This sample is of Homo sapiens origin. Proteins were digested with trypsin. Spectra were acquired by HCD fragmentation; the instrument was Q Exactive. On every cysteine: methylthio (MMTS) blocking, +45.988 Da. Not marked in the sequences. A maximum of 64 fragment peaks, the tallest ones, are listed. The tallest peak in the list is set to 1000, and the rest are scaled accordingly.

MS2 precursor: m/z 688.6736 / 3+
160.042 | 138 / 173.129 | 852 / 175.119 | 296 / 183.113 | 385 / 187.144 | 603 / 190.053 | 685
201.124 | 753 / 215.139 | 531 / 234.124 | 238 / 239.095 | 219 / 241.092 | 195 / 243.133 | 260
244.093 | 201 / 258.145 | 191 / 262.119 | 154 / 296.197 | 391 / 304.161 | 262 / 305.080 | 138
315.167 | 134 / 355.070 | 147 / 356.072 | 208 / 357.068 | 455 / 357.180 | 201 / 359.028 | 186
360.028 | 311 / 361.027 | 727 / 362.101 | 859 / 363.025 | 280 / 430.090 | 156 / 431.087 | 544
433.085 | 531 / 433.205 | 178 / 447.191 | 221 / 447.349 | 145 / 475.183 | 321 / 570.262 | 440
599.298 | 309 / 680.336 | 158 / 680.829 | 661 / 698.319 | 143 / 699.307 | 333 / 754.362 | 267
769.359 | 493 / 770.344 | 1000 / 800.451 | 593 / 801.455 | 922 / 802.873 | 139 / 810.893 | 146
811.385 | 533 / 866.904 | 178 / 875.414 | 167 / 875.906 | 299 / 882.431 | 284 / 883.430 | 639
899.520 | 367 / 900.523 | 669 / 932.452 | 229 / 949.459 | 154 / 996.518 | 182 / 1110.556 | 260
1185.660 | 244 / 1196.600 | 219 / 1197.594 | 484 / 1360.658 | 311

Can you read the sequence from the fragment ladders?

The 3+ precursor at m/z 688.6736 corresponds to a neutral mass of 2062.999 Da.

y series read C-terminus first; origin at water plus a proton (19.018):
y1 175.119: +156.101 = R
y2 304.161: +129.042 = E
y3 433.205: +129.044 = E
y4 570.262: +137.057 = H
y5 699.307: +129.045 = perhaps E
y6 770.344: +71.037 = A
y7 883.430: +113.086 = L/I
y8 996.518: +113.088 = L/I
y9 1110.556: +114.038 = N
y10 1197.594: +87.038 = S
y11 1360.658: +163.064 = Y
Going from the last y ion to the whole peptide (MH+): 703.35 = a stretch of undetermined residues

The steps fix <gap 703.35>YSNLLA<gap 129.045>HEER, where a mass stands for residues that they leave open. L stands for leucine or isoleucine, which have the same mass.

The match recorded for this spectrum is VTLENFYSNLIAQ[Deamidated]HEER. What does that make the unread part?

VTLENF accounts for the 703.35 gap (calc. 703.354).
Q[Deamidated] accounts for the 129.045 gap (calc. 129.043).
Its calculated mass is 2062.996 Da, and the precursor gives 2062.999.

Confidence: 0.95
Interpreted peaks: 770.344 [y6] | 173.129 [a2] | 201.124 [b2] | 680.829 [y11++] | 883.430 [y7] | 187.144 [internal-TL-CO] | 811.385 [y13++] | 215.139 [internal-TL] | 1197.594 [y10] | 570.262 [y4] | 296.197 [b3-H2O] | 183.113 [b2-H2O] | 699.307 [y5] | 1360.658 [y11] | 599.298 [y10++] | 875.906 [y14++] | 175.119 [y1] | 754.362 [y12++] | 304.161 [y2] | 243.133 [internal-LE] | 1110.556 [y9] | 234.124 [internal-NF-CO] | 932.452 [y15++] | 357.180 [internal-LEN] | 244.093 [internal-EN] | 996.518 [y8] | 433.205 [y3] | 866.904 [y14-H2O++] | 262.119 [internal-NF] | 802.873 [y13-NH3++] | 315.167 [internal-SNL]